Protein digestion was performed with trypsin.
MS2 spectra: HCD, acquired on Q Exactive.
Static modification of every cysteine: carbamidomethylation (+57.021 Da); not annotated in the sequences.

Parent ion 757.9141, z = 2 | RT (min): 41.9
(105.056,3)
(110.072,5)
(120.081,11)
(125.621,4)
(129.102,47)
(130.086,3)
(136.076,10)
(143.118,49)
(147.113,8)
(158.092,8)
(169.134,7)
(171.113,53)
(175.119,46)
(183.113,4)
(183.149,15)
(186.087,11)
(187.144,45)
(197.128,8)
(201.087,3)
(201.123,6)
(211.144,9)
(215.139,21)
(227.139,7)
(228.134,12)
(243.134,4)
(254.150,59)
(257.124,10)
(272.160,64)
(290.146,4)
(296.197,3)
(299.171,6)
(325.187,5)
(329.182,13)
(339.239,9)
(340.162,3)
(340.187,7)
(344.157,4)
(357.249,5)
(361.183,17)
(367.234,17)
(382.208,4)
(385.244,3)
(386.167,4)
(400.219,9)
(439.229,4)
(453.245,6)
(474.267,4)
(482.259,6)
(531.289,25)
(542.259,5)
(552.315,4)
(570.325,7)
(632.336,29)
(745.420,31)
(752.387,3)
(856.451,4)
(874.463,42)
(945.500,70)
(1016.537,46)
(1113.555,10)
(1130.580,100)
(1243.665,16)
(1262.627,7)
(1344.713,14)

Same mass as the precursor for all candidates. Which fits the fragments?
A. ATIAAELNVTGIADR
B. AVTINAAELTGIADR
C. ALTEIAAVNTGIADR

Answer: B
How many b and y ions does each candidate match? 6 for A, 17 for B and 6 for C.

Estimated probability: 99%
Identified fragments: 175.12 y1; 290.15 y2; 361.18 y3; 474.27 y4; 531.29 y5; 632.34 y6; 745.42 y7; 874.46 y8; 945.50 y9; 1016.54 y10; 1130.58 y11; 1243.67 y12; 1344.71 y13; 171.11 b2; 272.16 b3; 385.24 b4; 570.33 b6; 158.09 y1-NH3; 344.16 y3-NH3; 856.45 y8-H2O; 1113.56 y11-NH3; 254.15 b3-H2O; 367.23 b4-H2O; 482.26 b5-NH3; 552.32 b6-H2O; 752.39 b8-H2O; 143.12 a2; 357.25 a4; 183.11 int. VT-H2O; 186.09 int. NA; 187.14 int. TI-CO; 197.13 int. TI-H2O; 201.09 int. AE; 201.12 int. VT; 215.14 int. TI; 228.13 int. IN; 243.13 int. EL; 257.12 int. NAA; 299.17 int. INA; 329.18 int. TIN; 386.17 int. NAAE; 400.22 int. TINA